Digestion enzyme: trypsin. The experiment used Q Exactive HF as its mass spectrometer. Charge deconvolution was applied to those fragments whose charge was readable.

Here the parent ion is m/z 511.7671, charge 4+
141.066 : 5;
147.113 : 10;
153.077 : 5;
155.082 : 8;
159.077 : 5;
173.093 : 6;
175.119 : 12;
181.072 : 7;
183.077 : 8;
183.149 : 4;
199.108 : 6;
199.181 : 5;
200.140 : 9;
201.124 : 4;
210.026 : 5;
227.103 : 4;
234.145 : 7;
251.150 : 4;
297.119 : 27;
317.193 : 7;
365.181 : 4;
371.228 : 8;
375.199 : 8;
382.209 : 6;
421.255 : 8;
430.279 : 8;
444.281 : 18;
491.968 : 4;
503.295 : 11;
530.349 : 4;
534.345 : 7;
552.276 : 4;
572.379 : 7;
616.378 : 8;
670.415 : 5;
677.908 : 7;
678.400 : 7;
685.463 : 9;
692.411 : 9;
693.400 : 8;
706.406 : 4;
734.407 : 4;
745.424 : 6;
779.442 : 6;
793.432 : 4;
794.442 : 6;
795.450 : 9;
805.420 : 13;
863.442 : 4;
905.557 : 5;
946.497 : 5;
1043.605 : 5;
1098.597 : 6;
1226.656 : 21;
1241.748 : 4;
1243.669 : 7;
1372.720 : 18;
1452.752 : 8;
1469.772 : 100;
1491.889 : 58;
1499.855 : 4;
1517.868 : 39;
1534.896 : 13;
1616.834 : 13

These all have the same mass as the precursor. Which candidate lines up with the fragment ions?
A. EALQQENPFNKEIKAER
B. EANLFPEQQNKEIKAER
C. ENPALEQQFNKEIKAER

Answer: B

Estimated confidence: firm, 99%
Labelled peaks:
| m/z | ion |
|---|---|
| 173.09 | a2 |
| 175.12 | y1 |
| 183.08 | b2-H2O |
| 297.12 | b3-H2O |
| 371.23 | int. KEI |
| 375.20 | y3 |
| 503.30 | y4 |
| 616.38 | y5 |
| 745.42 | y6 |
| 1098.60 | y9-NH3 |
| 1226.66 | y10-NH3 |
| 1243.67 | y10 |
| 1372.72 | y11 |
| 1452.75 | y12-NH3 |
| 1469.77 | y12 |
| 1616.83 | y13 |